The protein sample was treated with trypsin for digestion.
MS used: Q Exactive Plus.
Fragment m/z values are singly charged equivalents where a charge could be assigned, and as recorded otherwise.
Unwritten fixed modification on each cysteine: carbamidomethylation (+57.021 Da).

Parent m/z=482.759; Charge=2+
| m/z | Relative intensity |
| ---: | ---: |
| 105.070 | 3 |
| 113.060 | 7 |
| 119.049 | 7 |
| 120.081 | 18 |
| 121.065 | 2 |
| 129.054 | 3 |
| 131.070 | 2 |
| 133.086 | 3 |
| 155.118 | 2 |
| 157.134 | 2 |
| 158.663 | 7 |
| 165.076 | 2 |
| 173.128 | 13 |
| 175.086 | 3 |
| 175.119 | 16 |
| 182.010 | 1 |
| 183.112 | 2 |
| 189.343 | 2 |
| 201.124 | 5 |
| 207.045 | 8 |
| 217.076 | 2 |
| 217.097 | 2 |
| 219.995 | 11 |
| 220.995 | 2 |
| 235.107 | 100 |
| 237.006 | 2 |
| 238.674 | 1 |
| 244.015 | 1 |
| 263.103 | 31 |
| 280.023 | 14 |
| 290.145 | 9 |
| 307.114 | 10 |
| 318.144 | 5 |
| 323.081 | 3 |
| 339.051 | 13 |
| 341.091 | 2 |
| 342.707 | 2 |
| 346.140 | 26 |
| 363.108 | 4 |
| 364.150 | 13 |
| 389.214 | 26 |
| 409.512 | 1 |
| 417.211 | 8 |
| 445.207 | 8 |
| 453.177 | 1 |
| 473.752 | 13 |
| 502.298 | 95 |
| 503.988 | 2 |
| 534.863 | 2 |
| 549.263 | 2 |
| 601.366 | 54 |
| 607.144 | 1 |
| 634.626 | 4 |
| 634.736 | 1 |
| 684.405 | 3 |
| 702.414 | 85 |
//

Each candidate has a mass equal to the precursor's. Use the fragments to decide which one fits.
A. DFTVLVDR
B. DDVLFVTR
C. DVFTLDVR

Answer: A
Tally of matched b and y ions: 8 for A, 1 for B and 3 for C.

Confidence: 0.99
Assigned peaks:
235.107  a2
502.298  y4
702.414  y6
601.366  y5
263.103  b2
389.214  y3
346.140  b3-H2O
120.081  imm. F
175.119  y1
173.128  internal TV-CO
364.150  b3
473.752  parent-H2O 2+
290.145  y2
445.207  b4-H2O
201.124  internal TV
684.405  y6-H2O
183.112  internal TV-H2O
342.707  y6-H2O 2+